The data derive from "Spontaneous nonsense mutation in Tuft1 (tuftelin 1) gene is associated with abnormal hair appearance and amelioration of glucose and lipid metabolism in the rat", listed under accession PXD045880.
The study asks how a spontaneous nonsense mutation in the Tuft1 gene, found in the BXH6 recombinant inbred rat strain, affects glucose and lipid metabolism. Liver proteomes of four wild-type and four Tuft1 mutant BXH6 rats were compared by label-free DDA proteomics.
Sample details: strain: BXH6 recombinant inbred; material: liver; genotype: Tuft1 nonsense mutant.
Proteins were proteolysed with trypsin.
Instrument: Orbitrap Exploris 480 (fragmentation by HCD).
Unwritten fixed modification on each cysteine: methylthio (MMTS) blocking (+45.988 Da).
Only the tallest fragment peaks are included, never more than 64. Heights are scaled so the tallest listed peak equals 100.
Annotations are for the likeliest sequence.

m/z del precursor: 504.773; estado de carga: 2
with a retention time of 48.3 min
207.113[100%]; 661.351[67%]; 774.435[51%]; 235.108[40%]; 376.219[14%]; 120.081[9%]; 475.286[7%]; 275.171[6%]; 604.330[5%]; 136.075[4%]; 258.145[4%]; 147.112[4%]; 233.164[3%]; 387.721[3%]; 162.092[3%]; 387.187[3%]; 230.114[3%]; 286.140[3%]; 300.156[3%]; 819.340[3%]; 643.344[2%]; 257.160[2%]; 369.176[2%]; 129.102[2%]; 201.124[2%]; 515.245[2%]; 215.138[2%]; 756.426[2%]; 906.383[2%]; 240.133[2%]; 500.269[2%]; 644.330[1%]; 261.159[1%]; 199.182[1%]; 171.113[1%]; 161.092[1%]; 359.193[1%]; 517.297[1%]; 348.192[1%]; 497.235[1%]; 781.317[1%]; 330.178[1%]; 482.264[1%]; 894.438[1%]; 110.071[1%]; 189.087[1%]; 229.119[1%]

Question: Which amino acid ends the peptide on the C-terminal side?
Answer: Lysine, symbol K.

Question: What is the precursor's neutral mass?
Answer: Multiplying (m/z − 1.00728) by 2 gives a neutral mass of 1007.531 Da.

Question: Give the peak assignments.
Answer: {"y1 +K": 147.112, "y2 +Q": 275.171, "y3 +T": 376.219, "y4 +V": 475.286, "y5 +E": 604.330, "y6 +G": 661.351, "y7 +I": 774.435, "y7++": 387.721, "b2 +SF": 235.108, "b3 +I": 348.192, "y1-H2O": 129.102, "y2-H2O": 257.160, "y2-NH3": 258.145, "y3-NH3": 359.193, "y6-H2O": 643.344, "y6-NH3": 644.330, "y7-H2O": 756.426, "b3-H2O": 330.178, "a2": 207.113, "IG internal": 171.113, "VT internal": 201.124, "EV internal": 229.119, "TQ internal": 230.114, "FI-CO internal": 233.164, "FI internal": 261.159, "GEV internal": 286.140, "IGE internal": 300.156, "GEVT internal": 387.187, "imm F": 120.081}

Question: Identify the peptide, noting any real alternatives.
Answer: SFIGEVTQK (high, 99%)

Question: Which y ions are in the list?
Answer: y1, y2, y3, y4, y5, y6 and y7.

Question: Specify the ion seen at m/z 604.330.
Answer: The m/z 604.330 peak is y5, meaning the last 5 residues (EVTQK), charge 1+.